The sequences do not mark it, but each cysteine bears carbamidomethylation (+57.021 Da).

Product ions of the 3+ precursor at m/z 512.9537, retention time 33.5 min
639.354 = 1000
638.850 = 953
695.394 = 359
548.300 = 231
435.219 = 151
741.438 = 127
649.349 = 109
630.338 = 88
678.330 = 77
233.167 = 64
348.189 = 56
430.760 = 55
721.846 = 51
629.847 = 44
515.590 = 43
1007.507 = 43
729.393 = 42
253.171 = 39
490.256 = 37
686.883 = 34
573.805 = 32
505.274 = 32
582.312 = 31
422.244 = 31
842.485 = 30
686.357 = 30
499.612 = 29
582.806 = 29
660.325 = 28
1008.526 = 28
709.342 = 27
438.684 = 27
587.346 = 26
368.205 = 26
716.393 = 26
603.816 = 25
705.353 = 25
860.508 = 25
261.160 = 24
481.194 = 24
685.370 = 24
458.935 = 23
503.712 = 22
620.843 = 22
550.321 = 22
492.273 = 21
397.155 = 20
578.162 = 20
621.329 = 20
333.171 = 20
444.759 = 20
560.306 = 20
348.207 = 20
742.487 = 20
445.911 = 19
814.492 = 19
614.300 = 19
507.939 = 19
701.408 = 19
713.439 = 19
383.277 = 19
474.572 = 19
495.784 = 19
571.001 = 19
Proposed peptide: FIIRPNFTLSSNK
Confidence: very high
Formula: C71H113N19O19; Bond coverage: 10 of 12; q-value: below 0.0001; Measured neutral mass: 1535.839 Da; Order taken from the database: P5-N6, N12-K13
Fragment ions: a2 (233.167), b2 (261.160), y3 (348.189), internal-RPN (368.205), internal-IIR (383.277), y4 (435.219), b7²⁺ (444.759), y5 (548.300), y10-NH3²⁺ (573.805), y10²⁺ (582.312), b11-H2O²⁺ (629.847), b11-NH3²⁺ (630.338), b11²⁺ (638.850), b11²⁺ isotope (639.354), y6 (649.349), b12-H2O²⁺ (686.883), y12²⁺ (695.394), b6 (741.438), y9 (1007.507)

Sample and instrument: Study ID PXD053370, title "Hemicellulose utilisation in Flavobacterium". Sample source (organism): Flavobacterium sp. F52. Sample details: strain: DSM2064 (UW101); material: whole cells; medium: minimal A medium with xyloglucan. Enzyme: trypsin. Acquired on Orbitrap Fusion.